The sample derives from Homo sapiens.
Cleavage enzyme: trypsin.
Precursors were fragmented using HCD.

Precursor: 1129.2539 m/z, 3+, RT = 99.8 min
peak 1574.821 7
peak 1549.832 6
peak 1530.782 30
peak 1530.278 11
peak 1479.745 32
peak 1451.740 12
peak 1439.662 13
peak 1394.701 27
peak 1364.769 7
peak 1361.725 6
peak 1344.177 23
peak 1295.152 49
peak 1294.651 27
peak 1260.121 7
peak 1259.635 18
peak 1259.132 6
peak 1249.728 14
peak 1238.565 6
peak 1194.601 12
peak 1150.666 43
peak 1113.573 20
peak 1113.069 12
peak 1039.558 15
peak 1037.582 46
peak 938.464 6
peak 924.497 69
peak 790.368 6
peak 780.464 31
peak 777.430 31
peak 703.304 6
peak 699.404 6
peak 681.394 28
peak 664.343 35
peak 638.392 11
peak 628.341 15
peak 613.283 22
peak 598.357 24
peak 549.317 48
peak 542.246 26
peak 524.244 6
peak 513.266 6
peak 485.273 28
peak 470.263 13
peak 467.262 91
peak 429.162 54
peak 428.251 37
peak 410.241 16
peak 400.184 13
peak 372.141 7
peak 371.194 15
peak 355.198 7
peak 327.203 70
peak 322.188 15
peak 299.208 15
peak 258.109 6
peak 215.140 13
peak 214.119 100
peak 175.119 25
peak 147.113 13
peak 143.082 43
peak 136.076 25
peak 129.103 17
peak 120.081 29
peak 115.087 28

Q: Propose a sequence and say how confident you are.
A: [Carbamyl]-VALTGLTVAEYFRDQEGQDVLLFIDNIFR
Posterior probability: 99%

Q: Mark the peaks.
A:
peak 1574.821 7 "unassigned"
peak 1549.832 6 "y13"
peak 1530.782 30 "y26^2 iso1"
peak 1530.278 11 "y26^2"
peak 1479.745 32 "y25^2"
peak 1451.740 12 "unassigned"
peak 1439.662 13 "unassigned"
peak 1394.701 27 "y23^2"
peak 1364.769 7 "y11"
peak 1361.725 6 "b24^2"
peak 1344.177 23 "y22^2"
peak 1295.152 49 "y21^2 iso1"
peak 1294.651 27 "y21^2"
peak 1260.121 7 "unassigned"
peak 1259.635 18 "y20^2 iso1"
peak 1259.132 6 "y20^2"
peak 1249.728 14 "y10"
peak 1238.565 6 "unassigned"
peak 1194.601 12 "y19^2"
peak 1150.666 43 "y9"
peak 1113.573 20 "y18^2 iso1"
peak 1113.069 12 "y18^2"
peak 1039.558 15 "unassigned"
peak 1037.582 46 "y8"
peak 938.464 6 "b17-H2O^2"
peak 924.497 69 "y7"
peak 790.368 6 "unassigned"
peak 780.464 31 "b8-H2O"
peak 777.430 31 "y6"
peak 703.304 6 "unassigned"
peak 699.404 6 "b7"
peak 681.394 28 "b7-H2O"
peak 664.343 35 "y5"
peak 638.392 11 "unassigned"
peak 628.341 15 "unassigned"
peak 613.283 22 "unassigned"
peak 598.357 24 "b6"
peak 549.317 48 "y4"
peak 542.246 26 "unassigned"
peak 524.244 6 "unassigned"
peak 513.266 6 "unassigned"
peak 485.273 28 "b5"
peak 470.263 13 "unassigned"
peak 467.262 91 "b5-H2O"
peak 429.162 54 "unassigned"
peak 428.251 37 "b4"
peak 410.241 16 "b4-H2O"
peak 400.184 13 "int GQDV"
peak 372.141 7 "unassigned"
peak 371.194 15 "unassigned"
peak 355.198 7 "unassigned"
peak 327.203 70 "b3"
peak 322.188 15 "y2"
peak 299.208 15 "a3"
peak 258.109 6 "int QE"
peak 215.140 13 "int LT"
peak 214.119 100 "b2"
peak 175.119 25 "y1"
peak 147.113 13 "unassigned"
peak 143.082 43 "b1"
peak 136.076 25 "immonium Y"
peak 129.103 17 "unassigned"
peak 120.081 29 "immonium F"
peak 115.087 28 "a1"

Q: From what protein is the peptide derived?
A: ATP synthase F(1) complex subunit beta, mitochondrial (ATP5F1B, P06576), residues 282 to 310.

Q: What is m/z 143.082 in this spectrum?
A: The peak at m/z 143.082 is assigned to b1, which represents the first residue (V), charge 1+.

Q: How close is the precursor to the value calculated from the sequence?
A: Calculation gives m/z 1129.2524, hence an error of +1.3 ppm.

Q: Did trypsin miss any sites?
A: Total missed: 1 (after R13).